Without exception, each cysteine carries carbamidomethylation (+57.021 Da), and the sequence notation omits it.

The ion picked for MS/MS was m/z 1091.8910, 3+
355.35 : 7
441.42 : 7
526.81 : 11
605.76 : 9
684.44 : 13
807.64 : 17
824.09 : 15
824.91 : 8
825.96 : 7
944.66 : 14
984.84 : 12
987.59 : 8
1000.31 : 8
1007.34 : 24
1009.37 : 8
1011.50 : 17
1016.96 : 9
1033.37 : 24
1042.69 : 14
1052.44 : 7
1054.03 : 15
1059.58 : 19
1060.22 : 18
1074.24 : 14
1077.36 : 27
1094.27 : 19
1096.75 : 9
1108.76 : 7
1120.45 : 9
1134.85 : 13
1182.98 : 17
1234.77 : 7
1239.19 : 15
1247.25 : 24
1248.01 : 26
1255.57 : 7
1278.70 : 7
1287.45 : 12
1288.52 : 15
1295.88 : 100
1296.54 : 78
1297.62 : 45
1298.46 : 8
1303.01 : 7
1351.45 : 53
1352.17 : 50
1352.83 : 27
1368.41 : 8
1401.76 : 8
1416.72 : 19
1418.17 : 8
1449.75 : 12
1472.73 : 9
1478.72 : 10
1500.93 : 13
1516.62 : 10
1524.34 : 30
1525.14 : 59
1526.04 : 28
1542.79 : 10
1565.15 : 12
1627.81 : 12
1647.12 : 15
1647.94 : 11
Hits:
* IISQLEPEVLS(+79.97)PIKPADDQLSLSDLDMVK | 98%
Modifications: phosphorylation on S11; Molecular formula: C141H238N33O51PS; Monoisotopic mass: 3272.6503 Da; Matched intensity: 30%; Bonds covered: 9 of 28; From protein: Mitogen-activated protein kinase kinase 2 (MKK2, Q9S7U9); Protein positions: 46-74; Measured neutral mass: 3272.651 Da; Order not fixed by the main ion series: S3-Q4, L5-E6, P7-E8, V9-P12, I13-K14, P15-A16, D17-L22, S23-D24, L25-K29
Assigned peaks:
605.76 y5
807.64 y7 +SD
1478.72 y13
1647.12 y15 +PA
824.09 y15 2+
944.66 y17 2+ +IK
1182.98 y21 2+
1295.88 y23 2+ +PE
1416.72 y25 2+ +LE
1524.34 y27 2+ +SQ
1016.96 y27 3+
684.44 b6
1351.45 y24-H2O 2+
1059.58 prec-H3PO4 3+
1647.94 y15 M+1

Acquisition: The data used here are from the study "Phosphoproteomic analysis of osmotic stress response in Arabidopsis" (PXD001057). Source species: Arabidopsis thaliana. Sample conditions: strain: Columbia-0; genotype: wild type; time: 10 d growth, 5 min treatment; medium: modified Murashige and Skoog liquid medium with 1% sucrose; extract: soluble fraction, phosphopeptides enriched by TiO2; fraction: SCX fraction 6. Data acquired on LTQ Orbitrap. Expect fragment mass errors of up to 0.5 m/z.